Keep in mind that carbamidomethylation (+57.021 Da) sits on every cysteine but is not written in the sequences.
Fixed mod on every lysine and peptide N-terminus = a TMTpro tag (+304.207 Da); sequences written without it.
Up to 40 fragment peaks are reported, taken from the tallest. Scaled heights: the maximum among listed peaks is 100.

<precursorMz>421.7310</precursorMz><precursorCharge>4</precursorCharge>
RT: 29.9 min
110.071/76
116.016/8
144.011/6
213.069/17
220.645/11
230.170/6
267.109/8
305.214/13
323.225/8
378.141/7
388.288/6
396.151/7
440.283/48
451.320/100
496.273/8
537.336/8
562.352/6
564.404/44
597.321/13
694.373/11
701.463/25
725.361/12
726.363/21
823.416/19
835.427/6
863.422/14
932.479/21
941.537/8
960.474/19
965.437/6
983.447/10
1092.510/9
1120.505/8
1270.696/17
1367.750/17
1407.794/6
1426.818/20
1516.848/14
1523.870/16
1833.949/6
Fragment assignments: 451.320: y1 +K, 564.404: y2 +I, 701.463: y3 +H, 725.361: b3 +CPY, 983.447: b5 +EE, 1120.505: b6 +H, 941.537: y5-H2O, 965.437: b5-H2O, 1092.510: a6, 267.109: internal EH, 378.141: internal EEH-H2O, 396.151: internal EEH, 110.071: H immonium, 305.214: cleaved tag
Possible sequences:
1. CPYEEHIK (prob. 0.99)
Modified residues: only the fixed ones | Backbone bonds with an ion: 4 of 7 | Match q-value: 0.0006 | Observed mass: 1682.895 Da | Order taken from the database: C1-Y3

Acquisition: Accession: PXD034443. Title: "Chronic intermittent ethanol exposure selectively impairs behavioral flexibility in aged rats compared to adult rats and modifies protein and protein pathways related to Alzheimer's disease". The sample originates from Rattus norvegicus. Sample conditions: material: hippocampus; time: young adult (8 weeks old at start); tmt mix: ethanol gavage and water gavage rats; fraction: 22. Digestion protease: trypsin. Instrument | Q Exactive HF.